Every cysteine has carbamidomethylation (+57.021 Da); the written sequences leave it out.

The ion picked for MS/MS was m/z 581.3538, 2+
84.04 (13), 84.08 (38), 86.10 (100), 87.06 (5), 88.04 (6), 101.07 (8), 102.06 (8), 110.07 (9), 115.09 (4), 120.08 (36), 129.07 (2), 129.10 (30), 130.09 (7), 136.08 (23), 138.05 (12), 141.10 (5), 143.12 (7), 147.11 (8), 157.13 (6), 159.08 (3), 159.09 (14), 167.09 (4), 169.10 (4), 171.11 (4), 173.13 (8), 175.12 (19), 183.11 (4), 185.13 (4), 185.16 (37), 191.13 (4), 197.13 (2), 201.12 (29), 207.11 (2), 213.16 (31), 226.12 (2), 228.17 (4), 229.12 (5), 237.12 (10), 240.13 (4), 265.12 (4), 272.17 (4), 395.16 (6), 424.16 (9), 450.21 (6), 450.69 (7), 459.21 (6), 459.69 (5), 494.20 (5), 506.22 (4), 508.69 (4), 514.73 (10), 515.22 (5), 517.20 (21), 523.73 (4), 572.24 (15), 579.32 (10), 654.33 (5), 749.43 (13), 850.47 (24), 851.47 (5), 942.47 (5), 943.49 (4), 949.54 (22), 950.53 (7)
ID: VIVTGLGFVTR
Chance of being right: 0.99
PTMs: none
Chemical formula: C54H92N14O14
Mass error: +1.1 ppm
Bond coverage: 5 of 10
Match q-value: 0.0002
Protein: Glycosyl transferase family 28 C-terminal domain-containing protein (PTTT1_LOCUS3430, A0A8J9T534)
Species: Phaeodactylum tricornutum
Residues whose order the peaks leave open: V1-I2, G5-L6, G7-T10
Peak identities:
  86.10 immonium L/I
  185.16 a2+
  120.08 immonium F
  213.16 b2+
  850.47 y8+
  949.54 y9+
  175.12 y1+
  749.43 y7+
  579.32 y5+

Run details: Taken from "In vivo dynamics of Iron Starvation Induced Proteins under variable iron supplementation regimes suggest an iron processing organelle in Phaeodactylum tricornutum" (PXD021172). Sample species: Phaeodactylum tricornutum. Sample conditions: material: cells. Protease for the digest: trypsin. Acquisition instrument: Q Exactive Plus.